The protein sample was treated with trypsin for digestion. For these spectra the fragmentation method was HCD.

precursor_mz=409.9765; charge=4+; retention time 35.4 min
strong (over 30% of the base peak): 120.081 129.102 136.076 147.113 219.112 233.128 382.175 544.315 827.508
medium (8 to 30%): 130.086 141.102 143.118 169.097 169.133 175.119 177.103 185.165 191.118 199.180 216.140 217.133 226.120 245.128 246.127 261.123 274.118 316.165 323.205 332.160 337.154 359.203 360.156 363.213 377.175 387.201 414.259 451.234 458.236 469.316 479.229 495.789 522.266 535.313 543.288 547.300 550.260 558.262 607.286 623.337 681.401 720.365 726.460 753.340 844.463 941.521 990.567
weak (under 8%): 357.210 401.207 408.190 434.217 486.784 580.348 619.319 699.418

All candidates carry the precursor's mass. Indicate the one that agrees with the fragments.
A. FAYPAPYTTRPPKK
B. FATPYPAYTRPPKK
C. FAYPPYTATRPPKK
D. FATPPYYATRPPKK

Final answer: A, FAYPAPYTTRPPKK. Matched b and y ion counts: 13 for A, 4 for B, 6 for C and 4 for D.

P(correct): 99%
Assignments: 147.113 y1+ | 469.316 y4+ | 726.460 y6+ | 827.508 y7+ | 414.259 y7++ | 990.567 y8+ | 495.789 y8++ | 544.315 y9++ | 363.213 y9+++ | 219.112 b2+ | 382.175 b3+ | 479.229 b4+ | 550.260 b5+ | 129.102 y1-H2O+ | 130.086 y1-NH3+ | 486.784 y8-H2O++ | 535.313 y9-H2O++ | 191.118 a2+ | 451.234 a4+ | 522.266 a5+ | 141.102 int(PA-CO) | 169.097 int(PA) | 233.128 int(YP-CO) | 261.123 int(YP) | 323.205 int(PPK) | 332.160 int(AYP) | 359.203 int(TTR) | 619.319 int(PYTTR) | 120.081 imm(F) | 136.076 imm(Y)